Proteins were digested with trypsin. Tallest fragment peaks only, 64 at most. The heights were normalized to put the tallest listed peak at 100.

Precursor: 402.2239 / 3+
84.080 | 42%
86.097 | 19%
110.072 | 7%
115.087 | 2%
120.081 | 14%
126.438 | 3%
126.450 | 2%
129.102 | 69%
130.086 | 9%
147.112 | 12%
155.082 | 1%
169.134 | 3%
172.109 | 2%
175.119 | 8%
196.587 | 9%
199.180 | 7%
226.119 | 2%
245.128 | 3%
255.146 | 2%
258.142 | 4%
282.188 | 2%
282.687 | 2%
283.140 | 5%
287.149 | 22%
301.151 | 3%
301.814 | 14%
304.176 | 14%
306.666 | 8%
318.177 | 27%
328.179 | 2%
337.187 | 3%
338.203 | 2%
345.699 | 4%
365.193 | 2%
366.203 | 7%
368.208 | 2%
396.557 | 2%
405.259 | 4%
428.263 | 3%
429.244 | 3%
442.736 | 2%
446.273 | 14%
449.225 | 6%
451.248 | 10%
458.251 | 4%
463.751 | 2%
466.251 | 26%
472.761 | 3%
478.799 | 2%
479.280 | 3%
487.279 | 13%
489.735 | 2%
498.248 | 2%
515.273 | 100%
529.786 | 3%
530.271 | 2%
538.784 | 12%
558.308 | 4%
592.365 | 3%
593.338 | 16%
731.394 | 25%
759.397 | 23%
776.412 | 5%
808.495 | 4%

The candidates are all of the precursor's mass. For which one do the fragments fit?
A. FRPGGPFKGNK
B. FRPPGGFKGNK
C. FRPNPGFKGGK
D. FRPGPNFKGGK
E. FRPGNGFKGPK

A, FRPGGPFKGNK. b and y ions matched: 14 for A, 10 for B, 10 for C, 6 for D and 5 for E.

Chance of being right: 99%
Labelled peaks: 84.080 -> imm K-NH3, 120.081 -> imm F, 129.102 -> y1-H2O, 130.086 -> y1-NH3, 147.112 -> y1, 155.082 -> internal PG, 245.128 -> internal PF, 258.142 -> b5²⁺, 287.149 -> b2-NH3, 301.151 -> y3-NH3, 304.176 -> b2, 306.666 -> b6²⁺, 318.177 -> y3, 337.187 -> y6-NH3²⁺, 345.699 -> y6²⁺, 428.263 -> y4-H2O, 429.244 -> y4-NH3, 442.736 -> y9-NH3²⁺, 446.273 -> y4, 451.248 -> y9²⁺, 458.251 -> b4, 463.751 -> b9-H2O²⁺, 472.761 -> b9²⁺, 487.279 -> a5, 498.248 -> b5-NH3, 515.273 -> b5, 529.786 -> b10²⁺, 593.338 -> y5, 731.394 -> a7, 759.397 -> b7